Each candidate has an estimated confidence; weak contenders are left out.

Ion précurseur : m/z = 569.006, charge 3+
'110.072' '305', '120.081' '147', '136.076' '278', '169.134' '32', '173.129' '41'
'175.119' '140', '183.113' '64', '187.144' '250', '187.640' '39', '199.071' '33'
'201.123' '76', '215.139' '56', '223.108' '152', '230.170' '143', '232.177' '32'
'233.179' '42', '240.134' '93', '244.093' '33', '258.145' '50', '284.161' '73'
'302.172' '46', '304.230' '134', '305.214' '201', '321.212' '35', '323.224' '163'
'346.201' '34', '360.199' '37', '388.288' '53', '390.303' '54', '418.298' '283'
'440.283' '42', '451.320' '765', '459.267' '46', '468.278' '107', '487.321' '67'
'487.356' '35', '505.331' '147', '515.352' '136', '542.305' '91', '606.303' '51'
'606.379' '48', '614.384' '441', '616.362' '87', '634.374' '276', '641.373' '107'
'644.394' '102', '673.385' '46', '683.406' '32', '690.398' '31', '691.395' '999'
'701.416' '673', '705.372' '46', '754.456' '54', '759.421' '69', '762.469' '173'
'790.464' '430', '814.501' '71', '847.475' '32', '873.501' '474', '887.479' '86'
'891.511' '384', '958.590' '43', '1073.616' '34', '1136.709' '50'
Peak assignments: 136.076: immonium Y, 173.129: int VT-CO, 183.113: int VT-H2O, 187.144: int TI-CO, 201.123: int VT, 215.139: int TI, 240.134: int GVT-H2O, 258.145: int GVT, 284.161: int TIS-H2O, 302.172: int TIS, 305.214: intact tag, 390.303: a1, 418.298: b1, 451.320: y1, 487.321: b2-H2O, 505.331: b2, 606.379: a3, 614.384: y2, 616.362: b3-H2O, 634.374: b3, 673.385: b4-H2O, 683.406: y3-H2O, 691.395: b4, 701.416: y3, 762.469: a5, 790.464: b5, 814.501: y4, 873.501: b6-H2O, 891.511: b6, 1073.616: b8-H2O
Best candidate: [TMTpro]-LSEGVTISYK[TMTpro] [99%]
PTMs: a TMTpro tag on the N-terminus and a TMTpro tag on K10
Formula: C65[13C]14H131N13[15N]4O23
Calculated mass: 1703.9955 Da
Matched intensity: 71%
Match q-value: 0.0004
Organism: Homo sapiens
Order taken from the database: none

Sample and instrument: Species sampled: Homo sapiens. Digestion was done with trypsin. Data were collected on Q Exactive HF-X. Charge deconvolution was applied to those fragments whose charge was readable.